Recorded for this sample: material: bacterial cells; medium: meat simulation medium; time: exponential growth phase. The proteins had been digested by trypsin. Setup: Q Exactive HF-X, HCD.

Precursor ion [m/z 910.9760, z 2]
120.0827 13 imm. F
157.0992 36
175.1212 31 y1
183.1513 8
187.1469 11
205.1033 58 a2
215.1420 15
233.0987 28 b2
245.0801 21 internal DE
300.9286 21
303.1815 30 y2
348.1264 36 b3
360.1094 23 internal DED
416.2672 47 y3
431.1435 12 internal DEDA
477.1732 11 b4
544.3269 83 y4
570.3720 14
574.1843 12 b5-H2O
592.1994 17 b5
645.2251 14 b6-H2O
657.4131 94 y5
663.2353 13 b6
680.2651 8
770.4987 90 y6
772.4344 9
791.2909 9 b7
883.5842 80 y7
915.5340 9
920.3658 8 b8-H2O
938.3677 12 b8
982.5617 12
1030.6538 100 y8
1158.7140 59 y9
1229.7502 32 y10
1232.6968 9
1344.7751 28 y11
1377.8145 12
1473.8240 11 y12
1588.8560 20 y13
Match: TMDEDAQFLLLQLQR, probability 99%
PTMs: none; Elemental formula: C79H129N21O26S; Theoretical neutral mass: 1819.9138 Da; Explained intensity: 86%; Cleavages seen: 13 of 14